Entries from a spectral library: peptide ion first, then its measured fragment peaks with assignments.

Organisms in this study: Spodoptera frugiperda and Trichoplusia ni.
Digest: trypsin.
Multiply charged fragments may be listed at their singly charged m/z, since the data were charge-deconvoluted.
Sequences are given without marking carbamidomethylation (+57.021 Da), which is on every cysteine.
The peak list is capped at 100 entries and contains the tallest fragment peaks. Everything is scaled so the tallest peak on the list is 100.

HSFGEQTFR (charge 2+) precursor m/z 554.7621
110.0717 100 H immonium
112.0872 2 R-NH3 immonium
115.0869 2
117.1025 7
120.0810 6 F immonium
129.0660 2
129.1024 9
130.0865 5
134.0603 3
136.0759 6
138.0662 2
141.1022 3
145.0972 6
147.1129 7
152.0708 1
152.0824 4
156.0771 2
158.0925 6 y1-NH3
169.0971 2
169.1335 2
173.0922 7
175.1191 18 y1
179.0929 4
180.0770 4
183.1134 2
183.1492 3
185.0931 2
186.0871 2
187.0719 2 int GE
187.1442 16
195.0888 5
197.1044 7 a2
197.1295 1
199.1079 2
199.1444 2
199.1808 2
200.1395 2
204.1346 2
207.0887 3 b2-H2O
207.1138 2
211.1077 4
211.1440 9
212.1024 2
215.1389 3
221.1297 2 int TF-CO
225.0984 20 b2
228.1345 8
234.1448 3
239.1141 2
240.0979 2
244.1654 2
246.1814 3
249.1247 1 int TF
258.1445 4
275.1709 2
305.1605 2 y2-NH3
310.2123 9
322.1505 2
322.1899 2 y2
324.1476 7
336.1454 2
341.2184 12
345.2499 2
348.1668 2
356.1943 3
365.1931 7
409.2821 2
416.1799 2 int GEQT
435.2374 2
551.2955 5 y4
564.2557 2
567.3072 4
571.2836 5
574.2950 2
579.2916 2
588.2921 9
606.2728 3
647.2974 2
652.2913 5
687.3619 6
711.2961 2
716.3500 5
737.3581 9 y6
751.3591 2
760.3879 2
798.3979 3
815.4191 12
824.3818 2
828.4482 3
839.4240 1
867.4185 5
879.4184 3
884.4255 20 y7
925.4738 2
928.4281 3
937.4499 1
953.4400 3 y8-H2O
971.4581 30 y8
981.4448 8
1090.5046 6
Certainty: 0.99

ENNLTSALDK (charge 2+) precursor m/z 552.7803
110.0716 6
120.0808 4
129.0660 5
129.1024 37 y1-H2O
130.0864 30 y1-NH3
133.0608 2
136.0757 26
139.0500 3
140.0705 2
147.1128 60 y1
157.0607 6
157.1335 5 int AL-CO
159.0764 9 int SA
166.0497 3
167.0813 4
171.0763 8 int TS-H2O
173.1286 3
175.1194 9
181.0607 15
183.1128 5
185.0564 3
185.0920 9
185.1283 5 int AL
187.0714 4
189.0870 4 int TS
195.0759 4
198.0873 5
199.0714 15
200.1393 13 int NL-CO
201.1236 4 int LD-CO
208.0717 21
209.0557 13
212.0667 4
213.0869 6
215.1389 6 int LT
216.0978 7 a2
226.0823 52 b2-H2O
226.1163 10
227.0661 8 b2-NH3
228.1339 8 int NL
229.0932 6 int NN
229.1187 4 int LD
242.1135 22 int TSA-H2O
244.0930 31 b2
244.1293 9 y2-H2O
245.1141 4 y2-NH3
249.0904 10
249.1605 5
260.1242 20 int TSA
260.1969 11
262.1398 79 y2
277.0870 9
295.1030 13
300.1549 11 int ALD
310.1734 7
312.1275 8
323.0981 30
340.1248 63 b3-H2O
341.1110 8 b3-NH3
358.1355 14 b3
359.1926 7
373.2086 8 int LTSA
375.2238 36 y3
387.1882 8 int SALD
391.1611 25
402.2707 9
408.1878 7
409.1723 9
425.2138 7
442.2279 7
446.2611 29 y4
453.2061 7 b4-H2O
469.2404 4
470.2250 6
474.1965 4
488.2327 8
502.1927 4
515.2831 3 y5-H2O
517.2993 10
520.2048 5
526.2550 3
533.2930 65 y5
537.2299 8
571.2790 2
580.3276 4
606.2507 3
616.3305 7 y6-H2O
630.3818 6
634.3402 100 y6
701.4251 7
747.4243 22 y7
757.4055 3
783.3465 3
827.4150 3
830.4700 5
844.4435 7 y8-NH3
861.4661 19 y8
969.4858 3
986.4759 5
1052.4922 3
Certainty: 0.99

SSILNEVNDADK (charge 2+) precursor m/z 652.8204
129.1025 7 y1-H2O
136.0752 1
147.0764 6 a2
147.1129 6 y1
149.0452 1
157.0607 2 b2-H2O
169.1333 2
173.1288 2 int SI-CO
173.2904 1
175.0716 8 b2
183.1129 1 int SI-H2O
183.1490 2
197.1288 8
199.1811 10 int IL-CO
201.1228 2 int SI
211.1085 1
213.0875 5
221.0845 1
225.0445 1
227.1756 5 int IL
228.1343 4 int LN
230.0778 2 int ND
239.0953 2
244.0930 6 int NE
244.1254 1
260.1595 2 a3
262.1394 8 y2
270.1452 54 b3-H2O
288.1559 26 b3
294.1819 6
301.1151 1 int NDA
310.2121 2
332.1562 2
333.1780 10 y3
341.0179 1
343.1609 4 int NEV
355.0688 9
357.1782 4 int LNE
359.0279 14
360.1558 13
361.0283 7
401.2404 5 b4
416.1423 5 int NDAD
429.0912 2
430.0888 4
448.2036 12 y4
498.2693 16
515.2133 1
545.2229 1 y5-NH3
562.2469 33 y5
588.3034 2
593.7783 2
596.2745 9
627.3029 1 b6-NH3
635.3234 10
643.3174 3
661.3159 35 y6
772.3555 2
774.3392 1
790.3576 28 y7
800.3344 2
831.4052 1
868.3849 1
887.3777 12 y8-NH3
904.4012 100 y8
936.4210 1
937.4130 6
993.4346 4
994.4290 16
999.4797 2 y9-H2O
1000.4512 9 y9-NH3
1017.4841 81 y9
1028.4438 4
1061.4336 1
1107.5209 5
1130.5725 5 y10
1304.6489 62
Certainty: 0.99

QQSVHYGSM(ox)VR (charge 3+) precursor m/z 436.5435
129.0661 34
132.8165 8
136.0755 59 Y immonium
147.3896 14
147.4136 47
147.4295 7
159.1139 10
169.9793 7
175.1188 12 y1
185.1648 13
192.0582 8
240.0984 17 b2-NH3
249.0004 10
267.6427 11
281.6400 13 b5-H2O^2+
324.1661 18 int SVH
382.8614 10
386.2185 16
401.2037 42
409.2090 21
409.5379 10
414.1256 10
425.2185 47 b4-H2O
444.2522 13
501.2825 65
526.2524 14 y9^2+
549.2761 99
549.7711 11
554.3074 38
562.2760 13 b5-H2O
565.2806 96 y5
598.8139 33
664.3412 100 y6-CH4SO
728.3423 59 y6
865.3973 81 y7
Certainty: 0.99